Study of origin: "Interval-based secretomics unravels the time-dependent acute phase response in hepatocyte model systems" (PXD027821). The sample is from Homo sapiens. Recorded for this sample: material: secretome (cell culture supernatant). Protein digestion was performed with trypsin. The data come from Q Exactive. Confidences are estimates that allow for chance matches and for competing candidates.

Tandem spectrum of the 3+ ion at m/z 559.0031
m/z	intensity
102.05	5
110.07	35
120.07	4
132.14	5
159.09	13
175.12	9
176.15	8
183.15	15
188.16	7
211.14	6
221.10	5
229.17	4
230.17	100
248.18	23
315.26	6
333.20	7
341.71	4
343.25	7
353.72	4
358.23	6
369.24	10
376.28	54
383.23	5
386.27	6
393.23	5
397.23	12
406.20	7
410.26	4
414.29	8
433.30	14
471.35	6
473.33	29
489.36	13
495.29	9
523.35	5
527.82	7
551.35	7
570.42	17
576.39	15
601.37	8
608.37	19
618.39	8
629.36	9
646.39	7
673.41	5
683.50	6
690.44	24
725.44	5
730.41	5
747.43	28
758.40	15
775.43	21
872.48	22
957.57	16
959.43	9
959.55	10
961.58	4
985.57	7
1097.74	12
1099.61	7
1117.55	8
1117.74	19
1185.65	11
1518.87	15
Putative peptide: [+229.1629]-RPYEPINSIK[+229.1629]
Confidence in the match: 0.99
Modified residues: a TMT 6/10/11-plex tag on the N-terminus and a TMT 6/10/11-plex tag on K10
Precursor error: +0.3 ppm
Bond coverage: 8 of 9
Protein match: General transcription factor 3C polypeptide 2 (GTF3C2, Q8WUA4)
Protein positions: 645-654
Species: Homo sapiens
Measured neutral mass: 1673.987 Da
Assignments: intact tag at 230.17 | y1 at 376.28 | b1 at 386.27 | y2-H2O at 471.35 | y2 at 489.36 | y3 at 576.39 | a3 at 618.39 | b3-NH3 at 629.36 | b3 at 646.39 | y4-NH3 at 673.41 | y4 at 690.44 | a4 at 747.43 | b4-NH3 at 758.40 | b4 at 775.43 | b5 at 872.48 | a6 at 957.57 | b6 at 985.57 | b7 at 1099.61